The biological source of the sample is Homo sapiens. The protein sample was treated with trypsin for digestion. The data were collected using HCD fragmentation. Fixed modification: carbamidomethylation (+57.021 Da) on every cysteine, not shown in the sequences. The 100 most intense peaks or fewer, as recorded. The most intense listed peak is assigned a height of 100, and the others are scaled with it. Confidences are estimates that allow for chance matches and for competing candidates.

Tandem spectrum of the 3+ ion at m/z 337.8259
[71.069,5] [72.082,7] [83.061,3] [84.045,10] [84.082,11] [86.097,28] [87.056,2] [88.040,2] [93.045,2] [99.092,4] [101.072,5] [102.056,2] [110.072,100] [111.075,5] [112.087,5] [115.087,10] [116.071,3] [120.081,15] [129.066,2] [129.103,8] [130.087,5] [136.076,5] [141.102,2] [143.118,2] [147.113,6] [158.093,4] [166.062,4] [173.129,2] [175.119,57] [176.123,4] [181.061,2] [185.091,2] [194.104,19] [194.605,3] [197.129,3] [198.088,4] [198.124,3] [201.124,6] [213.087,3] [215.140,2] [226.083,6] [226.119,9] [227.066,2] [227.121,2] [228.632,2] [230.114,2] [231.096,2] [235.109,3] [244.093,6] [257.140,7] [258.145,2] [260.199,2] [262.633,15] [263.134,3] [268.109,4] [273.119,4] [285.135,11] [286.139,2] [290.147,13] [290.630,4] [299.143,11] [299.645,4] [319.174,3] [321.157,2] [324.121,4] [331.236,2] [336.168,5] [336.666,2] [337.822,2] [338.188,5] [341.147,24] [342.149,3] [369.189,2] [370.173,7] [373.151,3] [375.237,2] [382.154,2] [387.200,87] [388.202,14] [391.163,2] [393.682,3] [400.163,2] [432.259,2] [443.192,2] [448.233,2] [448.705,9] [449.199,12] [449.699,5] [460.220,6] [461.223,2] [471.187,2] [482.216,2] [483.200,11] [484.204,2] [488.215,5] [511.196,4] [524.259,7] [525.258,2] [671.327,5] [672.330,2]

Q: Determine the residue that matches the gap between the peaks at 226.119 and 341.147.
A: Difference 115.028, in line with aspartate (D) (residue mass 115.027).

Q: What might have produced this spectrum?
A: PQDFHPDR, probability 99%

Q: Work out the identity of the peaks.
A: immonium Q-NH3 = 84.045, immonium D = 88.040, immonium Q = 101.072, immonium H = 110.072, immonium H isotope = 111.075, immonium R-NH3 = 112.087, immonium F = 120.081, y1-NH3 = 158.093, y1 = 175.119, y1 isotope = 176.123, int PD-CO = 185.091, y3 2+ = 194.104, y3 2+ isotope = 194.605, a2 = 198.124, int PD = 213.087, b2 = 226.119, b2 isotope = 227.121, int QD = 244.093, int FH-CO = 257.140, int FH-CO isotope = 258.145, y4 2+ = 262.633, y4 2+ isotope = 263.134, y2-NH3 = 273.119, int FH = 285.135, int FH isotope = 286.139, y2 = 290.147, b3-NH3 = 324.121, y5 2+ = 336.168, y5 2+ isotope = 336.666, b3 = 341.147, b3 isotope = 342.149, y3-H2O = 369.189, y3-NH3 = 370.173, y3 = 387.200, y3 isotope = 388.202, int QDF = 391.163, y6 2+ = 393.682, int DFH = 400.163, y7-H2O 2+ = 448.705, y7-NH3 2+ = 449.199, y7-NH3 2+ isotope = 449.699, a4 = 460.220, a4 isotope = 461.223, b4-NH3 = 471.187, b4 = 488.215, y4 = 524.259, y4 isotope = 525.258, y5 = 671.327, y5 isotope = 672.330

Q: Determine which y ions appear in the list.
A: y1, y2, y3, y4, y5 and y6.